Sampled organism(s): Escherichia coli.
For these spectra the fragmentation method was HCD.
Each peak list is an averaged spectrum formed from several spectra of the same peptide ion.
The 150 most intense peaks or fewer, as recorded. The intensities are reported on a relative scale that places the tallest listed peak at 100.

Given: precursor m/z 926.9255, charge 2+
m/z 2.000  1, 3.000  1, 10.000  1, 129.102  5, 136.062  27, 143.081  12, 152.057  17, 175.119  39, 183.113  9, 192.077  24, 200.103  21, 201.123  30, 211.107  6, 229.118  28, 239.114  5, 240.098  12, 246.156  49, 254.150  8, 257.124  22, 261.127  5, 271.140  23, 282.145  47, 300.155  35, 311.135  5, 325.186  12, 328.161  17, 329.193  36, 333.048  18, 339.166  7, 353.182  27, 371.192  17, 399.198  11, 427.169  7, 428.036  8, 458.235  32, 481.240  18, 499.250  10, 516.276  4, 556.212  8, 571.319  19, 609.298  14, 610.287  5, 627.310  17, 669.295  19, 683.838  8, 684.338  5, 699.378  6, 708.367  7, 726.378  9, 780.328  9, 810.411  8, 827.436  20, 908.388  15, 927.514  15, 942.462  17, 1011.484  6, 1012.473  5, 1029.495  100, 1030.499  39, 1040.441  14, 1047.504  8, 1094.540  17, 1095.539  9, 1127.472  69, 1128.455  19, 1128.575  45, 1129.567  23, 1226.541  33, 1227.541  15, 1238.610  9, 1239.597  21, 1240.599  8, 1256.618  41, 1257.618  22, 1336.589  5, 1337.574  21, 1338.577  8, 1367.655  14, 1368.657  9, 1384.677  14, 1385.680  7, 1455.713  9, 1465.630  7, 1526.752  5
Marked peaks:
- y9-H3PO4, 1029.495
- y9, 1127.472
- y2, 246.156
- b3-H2O, 282.145
- y11-H3PO4, 1256.618
- y9-H3PO4 isotope, 1030.499
- y1, 175.119
- y3-H3PO4, 329.193
- b3, 300.155
- y10, 1226.541
- y4-H3PO4, 458.235
- a2, 201.123
- b2, 229.118
- b4-H2O, 353.182
- int. AAQ, 271.140
- y11-H3PO4 isotope, 1257.618
- int. QQ, 257.124
- y11-NH3, 1337.574
- int. AQ, 200.103
- y7-H3PO4, 827.436
- y5-H3PO4, 571.319
- y5, 669.295
- b5-H2O, 481.240
- int. AQQ, 328.161
- y8-H3PO4, 942.462
- b4, 371.192
- b6, 627.310
- y10 isotope, 1227.541
- y7-NH3, 908.388
- b6-H2O, 609.298
- y12-H3PO4, 1384.677
- y8, 1040.441
- int. AA, 143.081
- int. AAQQ, 399.198
- b5, 499.250
- y13-H3PO4, 1455.713
- y6-NH3, 780.328
- b7, 726.378
- y11-NH3 isotope, 1338.577
- y4, 556.212
- y12-NH3, 1465.630
- y3, 427.169
- y12-H3PO4 isotope, 1385.680
- b7-H2O, 708.367
- b2-H2O, 211.107
- y6-H3PO4, 699.378
- y14-H3PO4, 1526.752
- y11-H2O, 1336.589
- b6-NH3, 610.287
Peptide candidates:
#1 EVAAQQVSDQQLET[Phospho]AR, probability 99%
PTMs: phosphorylation on T14
Molecular formula: C72H122N23O32P
Theoretical neutral mass: 1851.8364 Da
Cleavages seen: 12 of 15
Source protein: Asparagine synthetase B [glutamine-hydrolyzing] (asnB, P22106)
Stretches of unproven order: E1-V2, D9-Q11